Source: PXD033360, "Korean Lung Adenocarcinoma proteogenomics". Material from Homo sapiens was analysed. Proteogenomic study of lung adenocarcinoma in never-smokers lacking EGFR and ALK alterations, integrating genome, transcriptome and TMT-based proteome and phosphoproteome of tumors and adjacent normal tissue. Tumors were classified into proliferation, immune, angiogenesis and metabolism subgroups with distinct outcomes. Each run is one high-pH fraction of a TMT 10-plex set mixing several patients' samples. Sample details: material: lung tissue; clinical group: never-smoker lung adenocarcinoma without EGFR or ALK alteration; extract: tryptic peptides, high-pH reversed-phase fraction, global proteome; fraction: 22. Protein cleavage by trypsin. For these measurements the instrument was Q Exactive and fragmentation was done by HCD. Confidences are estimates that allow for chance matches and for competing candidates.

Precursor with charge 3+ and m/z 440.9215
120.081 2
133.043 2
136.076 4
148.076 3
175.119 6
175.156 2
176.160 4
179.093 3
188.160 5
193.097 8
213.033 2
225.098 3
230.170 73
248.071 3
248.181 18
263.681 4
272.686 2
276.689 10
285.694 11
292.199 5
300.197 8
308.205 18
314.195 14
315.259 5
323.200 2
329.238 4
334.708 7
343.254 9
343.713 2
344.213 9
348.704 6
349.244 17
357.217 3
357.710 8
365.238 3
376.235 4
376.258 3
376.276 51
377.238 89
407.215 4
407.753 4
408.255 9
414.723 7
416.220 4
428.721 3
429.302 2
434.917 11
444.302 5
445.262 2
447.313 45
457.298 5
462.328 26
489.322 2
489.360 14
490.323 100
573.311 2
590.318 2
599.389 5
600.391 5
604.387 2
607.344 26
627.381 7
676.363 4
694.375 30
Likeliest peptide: [+229.1629]-FIHSC[+57.0215]AK[+229.1629] - confident
Mods: a TMT 6/10/11-plex tag on the N-terminus, carbamidomethylation on C5 and a TMT 6/10/11-plex tag on K7
Precursor error: +0.1 ppm
Intensity explained: 71%
Bonds covered: 6 of 6
From protein: Glucosamine 6-phosphate N-acetyltransferase (GNPNAT1, Q96EK6)
Protein's organism: Homo sapiens
Measured neutral mass: 1319.743 Da
Annotated peaks: 376.28 (y1+); 447.31 (y2+); 607.34 (y3+); 694.38 (y4+); 416.22 (y5++); 377.24 (b1+); 490.32 (b2+); 627.38 (b3+); 314.20 (b3++); 357.71 (b4++); 429.30 (y2-H2O+); 590.32 (y3-NH3+); 676.36 (y4-H2O+); 407.22 (y5-H2O++); 348.70 (b4-H2O++); 428.72 (b5-H2O++); 349.24 (a1+); 462.33 (a2+); 599.39 (a3+); 434.92 (precursor-H2O+++); 225.10 (internal HS); 248.07 (internal SC[+57.0215]); 120.08 (imm F); 133.04 (imm C(cam)); 230.17 (tag ion)